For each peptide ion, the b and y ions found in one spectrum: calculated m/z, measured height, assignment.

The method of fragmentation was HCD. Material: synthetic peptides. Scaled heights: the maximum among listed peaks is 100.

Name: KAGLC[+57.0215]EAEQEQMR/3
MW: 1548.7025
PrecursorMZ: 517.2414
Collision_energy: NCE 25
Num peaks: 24
175.119 29 y1
200.139 7 b2
265.641 6 b5++
306.159 30 y2
330.163 32 b6++
346.163 20 y5++
365.681 27 b7++
370.245 21 b4
430.203 28 b8++
434.218 49 y3
446.203 9 y7++
494.232 13 b9++
530.276 31 b5
558.753 9 b10++
563.261 88 y4
590.740 8 y9++
622.782 8 b11++
659.318 74 b6
691.319 100 y5
730.355 62 b7
820.362 47 y6
859.398 30 b8
891.399 12 y7
987.456 7 b9

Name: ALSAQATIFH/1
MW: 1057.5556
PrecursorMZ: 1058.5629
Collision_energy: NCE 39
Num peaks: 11
156.077 100 y1
185.128 28 b2
272.160 24 b3
303.145 48 y2
343.198 9 b4
416.229 4 y3
471.256 9 b5
517.277 3 y4
542.293 4 b6
588.314 1 y5
643.341 2 b7

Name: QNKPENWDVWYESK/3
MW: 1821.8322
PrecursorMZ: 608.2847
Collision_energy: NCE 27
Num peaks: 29
147.113 6 y1
234.145 31 y2
243.109 4 b2
263.629 1 y4++
356.175 2 b6++
356.669 13 y5++
363.187 13 y3
406.203 8 y6++
449.214 4 b7++
506.728 18 b8++
526.251 55 y4
556.262 5 b9++
556.756 6 y8++
649.302 3 b10++
678.299 3 y10++
711.342 8 b6
712.330 100 y5
726.825 4 y11++
790.873 8 y12++
811.398 50 y6
838.871 1 b13++
847.894 7 y13++
897.421 2 b7
926.425 46 y7
1012.448 6 b8
1111.517 4 b9
1112.505 9 y8
1226.548 1 y9
1452.643 3 y11

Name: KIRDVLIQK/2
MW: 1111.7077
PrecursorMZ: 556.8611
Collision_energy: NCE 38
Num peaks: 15
147.113 35 y1
257.161 32 b4++
275.171 12 y2
306.695 4 b5++
363.237 19 b6++
388.255 4 y3
398.287 5 b3
419.779 6 b7++
483.808 3 b8++
513.314 15 b4
612.383 21 b5
725.467 100 b6
838.551 56 b7
966.609 16 b8
984.620 9 y8

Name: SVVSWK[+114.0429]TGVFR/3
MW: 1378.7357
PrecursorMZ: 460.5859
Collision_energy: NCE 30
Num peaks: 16
175.119 11 y1
187.108 59 b2
286.176 4 b3
322.187 16 y2
373.208 2 b4
401.216 1 b6++
411.235 13 y6++
421.256 5 y3
478.277 46 y4
504.275 34 y7++
547.791 22 y8++
579.325 100 y5
597.325 12 y9++
821.463 44 y6
1007.542 13 y7
1094.574 9 y8

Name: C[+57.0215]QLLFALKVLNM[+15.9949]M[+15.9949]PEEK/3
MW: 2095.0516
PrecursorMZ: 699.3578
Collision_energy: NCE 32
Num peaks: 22
147.113 12 y1
276.155 13 y2
289.096 100 b2
402.181 66 b3
502.251 32 y4
515.265 10 b4
537.312 2 b9++
625.810 9 y10++
649.286 9 y5
662.333 2 b5
682.352 11 y11++
717.870 16 y12++
733.370 12 b6
791.404 43 y13++
796.322 5 y6
847.946 28 y14++
904.488 29 y15++
910.365 22 y7
1023.449 20 y8
1073.618 2 b9
1122.517 21 y9
1250.612 4 y10

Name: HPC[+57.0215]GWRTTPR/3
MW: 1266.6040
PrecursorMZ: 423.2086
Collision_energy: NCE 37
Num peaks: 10
175.119 30 y1
235.119 14 b2
272.172 18 y2
373.219 7 y3
408.727 2 y6++
437.238 14 y7++
474.267 20 y4
517.253 32 y8++
565.780 100 y9++
873.469 1 y7

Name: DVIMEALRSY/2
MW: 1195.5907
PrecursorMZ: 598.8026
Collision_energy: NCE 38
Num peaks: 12
182.081 6 y1
215.103 60 b2
269.113 6 y2
328.187 20 b3
425.214 13 y3
459.227 2 b4
538.298 15 y4
609.336 47 y5
738.378 75 y6
869.419 100 y7
928.492 4 b8
982.503 35 y8

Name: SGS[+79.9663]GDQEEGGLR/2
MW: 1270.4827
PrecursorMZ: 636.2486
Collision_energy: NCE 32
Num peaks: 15
145.061 12 b2
175.119 21 y1
288.203 6 y2
312.059 7 b3
345.224 16 y3
394.698 17 y7++
402.246 89 y4
452.212 2 y8++
484.108 8 b5
531.289 88 y5
660.331 97 y6
788.390 100 y7
903.417 33 y8
960.438 45 y9
1127.437 3 y10

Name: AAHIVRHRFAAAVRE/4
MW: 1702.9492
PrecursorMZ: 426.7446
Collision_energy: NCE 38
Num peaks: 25
143.081 15 b2
148.060 26 y1
237.637 1 y4++
280.140 15 b3
304.162 10 y2
363.546 4 b9+++
387.225 9 b10+++
393.224 5 b4
403.230 17 y3
410.904 2 b11+++
437.918 19 y11+++
460.259 7 y8++
474.267 30 y4
475.613 100 y12+++
521.299 89 y13+++
528.789 28 y9++
544.978 51 y14+++
545.304 76 y5
580.333 21 b10++
606.839 4 y10++
615.852 20 b11++
616.341 33 y6
656.373 9 y11++
712.915 6 y12++
763.410 21 y7

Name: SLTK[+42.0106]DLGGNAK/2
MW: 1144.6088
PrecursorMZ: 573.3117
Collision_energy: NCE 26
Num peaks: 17
147.113 25 y1
201.123 28 b2
218.150 6 y2
302.171 8 b3
389.214 8 y4
422.730 11 y8++
446.236 29 y5
464.740 3 b9++
472.277 2 b4
473.254 100 y9++
529.796 7 y10++
559.320 24 y6
587.304 6 b5
674.347 61 y7
844.452 37 y8
928.473 2 b9
945.500 70 y9

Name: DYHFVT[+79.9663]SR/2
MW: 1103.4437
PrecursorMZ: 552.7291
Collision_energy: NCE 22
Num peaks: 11
175.119 7 y1
262.151 54 y2
413.684 100 y6++
416.156 63 b3
443.165 12 y3
495.216 67 y7++
542.233 15 y4
563.225 18 b4
662.293 14 b5
689.302 44 y5
826.361 13 y6

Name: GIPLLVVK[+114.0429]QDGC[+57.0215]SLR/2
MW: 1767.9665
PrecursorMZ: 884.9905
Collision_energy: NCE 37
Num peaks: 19
171.113 4 b2
175.119 19 y1
268.166 19 b3
288.203 5 y2
375.235 7 y3
381.250 23 b4
494.334 8 b5
539.259 9 y8++
588.793 5 y9++
592.287 82 y5
593.402 4 b6
707.314 24 y6
835.373 44 y7
1077.511 73 y8
1176.579 100 y9
1275.647 81 y10
1388.731 38 y11
1501.816 10 y12
1598.868 7 y13